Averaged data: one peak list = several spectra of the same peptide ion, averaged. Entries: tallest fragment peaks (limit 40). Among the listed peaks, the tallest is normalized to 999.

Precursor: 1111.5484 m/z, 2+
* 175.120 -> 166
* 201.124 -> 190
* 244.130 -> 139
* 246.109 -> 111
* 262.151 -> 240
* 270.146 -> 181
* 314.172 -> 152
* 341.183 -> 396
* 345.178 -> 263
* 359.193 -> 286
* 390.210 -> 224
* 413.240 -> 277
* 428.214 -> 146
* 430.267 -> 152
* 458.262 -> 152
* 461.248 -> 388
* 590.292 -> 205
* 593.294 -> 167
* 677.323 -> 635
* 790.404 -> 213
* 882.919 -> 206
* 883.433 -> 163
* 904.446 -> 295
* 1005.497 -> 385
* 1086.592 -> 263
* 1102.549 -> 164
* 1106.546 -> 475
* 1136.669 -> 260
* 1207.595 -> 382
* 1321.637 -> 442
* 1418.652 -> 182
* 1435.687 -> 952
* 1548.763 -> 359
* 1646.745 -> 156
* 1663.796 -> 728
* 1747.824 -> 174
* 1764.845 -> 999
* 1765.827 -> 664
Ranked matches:
* LSSAVTN(deam)LNNTTTNLSEAQSR, 0.99
Modifications: deamidation on N7; Molecular formula: C89H152N28O38; Calculated mass: 2221.0822 Da; Share of listed intensity explained: 87%; Bond coverage: 18 of 20; Residues the ladder does not order: L1-S2, S3-A4
Peak labels:
175.12 y1
262.15 y2
390.21 y3
461.25 y4
590.29 y5
677.32 y6
790.40 y7
904.45 y8
1005.50 y9
1106.55 y10
1207.60 y11
1321.64 y12
1435.69 y13
1548.76 y14
1663.80 y15
1764.85 y16
882.92 y16²⁺
201.12 b2
359.19 b4
458.26 b5
1418.65 y13-NH3
1747.82 y16-NH3
270.15 b3-H2O
341.18 b4-H2O
430.27 a5
1102.55 parent-H2O²⁺
246.11 int. SSA
345.18 int. SSAV
883.43 y16²⁺ iso1
1765.83 y16 iso1

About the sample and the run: Source species: Escherichia coli. Fragmented using HCD.